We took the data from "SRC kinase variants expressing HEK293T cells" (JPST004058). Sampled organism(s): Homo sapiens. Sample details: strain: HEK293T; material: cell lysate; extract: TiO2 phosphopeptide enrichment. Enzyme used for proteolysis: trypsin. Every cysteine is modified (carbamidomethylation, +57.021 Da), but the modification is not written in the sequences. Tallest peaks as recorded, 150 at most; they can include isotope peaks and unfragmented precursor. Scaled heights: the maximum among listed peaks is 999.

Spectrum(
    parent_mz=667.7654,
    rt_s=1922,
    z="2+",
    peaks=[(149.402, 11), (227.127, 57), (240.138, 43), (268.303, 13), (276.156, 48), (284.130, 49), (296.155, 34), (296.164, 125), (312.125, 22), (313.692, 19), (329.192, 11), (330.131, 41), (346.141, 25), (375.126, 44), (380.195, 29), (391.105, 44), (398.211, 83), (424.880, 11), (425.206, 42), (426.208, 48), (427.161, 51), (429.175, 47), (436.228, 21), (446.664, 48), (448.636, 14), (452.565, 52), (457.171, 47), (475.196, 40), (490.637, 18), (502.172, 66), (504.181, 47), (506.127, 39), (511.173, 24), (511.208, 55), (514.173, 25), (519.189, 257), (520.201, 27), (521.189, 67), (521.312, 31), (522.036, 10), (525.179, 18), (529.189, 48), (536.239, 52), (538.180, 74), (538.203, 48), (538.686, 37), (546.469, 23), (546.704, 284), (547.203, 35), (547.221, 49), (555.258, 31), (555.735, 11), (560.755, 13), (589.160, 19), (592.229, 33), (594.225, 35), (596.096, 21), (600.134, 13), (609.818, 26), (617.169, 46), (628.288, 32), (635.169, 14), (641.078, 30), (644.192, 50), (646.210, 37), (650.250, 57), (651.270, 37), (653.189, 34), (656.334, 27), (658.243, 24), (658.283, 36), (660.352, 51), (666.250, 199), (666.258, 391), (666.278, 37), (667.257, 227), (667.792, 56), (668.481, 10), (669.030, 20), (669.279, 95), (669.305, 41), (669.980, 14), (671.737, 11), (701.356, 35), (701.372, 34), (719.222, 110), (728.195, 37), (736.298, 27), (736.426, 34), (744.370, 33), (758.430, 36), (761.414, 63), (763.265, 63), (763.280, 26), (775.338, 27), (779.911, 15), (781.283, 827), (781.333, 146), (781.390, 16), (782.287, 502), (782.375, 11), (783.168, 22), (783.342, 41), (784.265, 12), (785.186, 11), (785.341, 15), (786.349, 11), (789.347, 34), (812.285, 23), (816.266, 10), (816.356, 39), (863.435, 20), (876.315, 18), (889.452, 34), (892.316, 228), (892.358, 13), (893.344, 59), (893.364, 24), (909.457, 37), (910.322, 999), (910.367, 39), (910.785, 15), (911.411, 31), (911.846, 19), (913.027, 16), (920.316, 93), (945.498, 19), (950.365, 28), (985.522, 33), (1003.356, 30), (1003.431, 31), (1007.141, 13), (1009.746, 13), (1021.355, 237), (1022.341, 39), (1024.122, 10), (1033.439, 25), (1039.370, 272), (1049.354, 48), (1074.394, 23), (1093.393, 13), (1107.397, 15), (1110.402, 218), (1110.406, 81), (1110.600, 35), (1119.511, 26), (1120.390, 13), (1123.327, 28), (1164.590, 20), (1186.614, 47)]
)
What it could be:
#1 (-17.03)-QIAEEDFY(+79.97)EK (confidence 99%)
Mods: cyclisation to pyroglutamate on the N-terminus and phosphorylation on Y8
Calculated monoisotopic mass: 1333.5115 Da
Precursor error: +3.5 ppm
Matched intensity: 48%
Cleavages seen: 6 of 9
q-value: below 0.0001
From protein: DNA replication licensing factor MCM7 (MCM7, P33993)
Protein's organism: Homo sapiens
Observed mass: 1333.516 Da
Order not fixed by the main ion series: Q1-I2, D6-F7, E9-K10
Ion assignments: 276.16 = y2, 296.16 = b3, 330.13 = AEE internal, 391.11 = FY(+79.97) internal, 425.21 = b4, 446.66 = y6-H2O++, 511.17 = y7-H2O++, 519.19 = y3, 521.19 = EEDF internal, 536.24 = b5-H2O, 546.70 = y8-H2O++, 547.20 = y8-H2O++ isotope, 651.27 = b6-H2O, 763.27 = y5-H2O, 781.28 = y5, 782.29 = y5 isotope, 816.36 = b7, 892.32 = y6-H2O, 910.32 = y6, 1021.36 = y7-H2O, 1022.34 = y7-NH3, 1039.37 = y7, 1093.39 = y8-NH3, 1110.40 = y8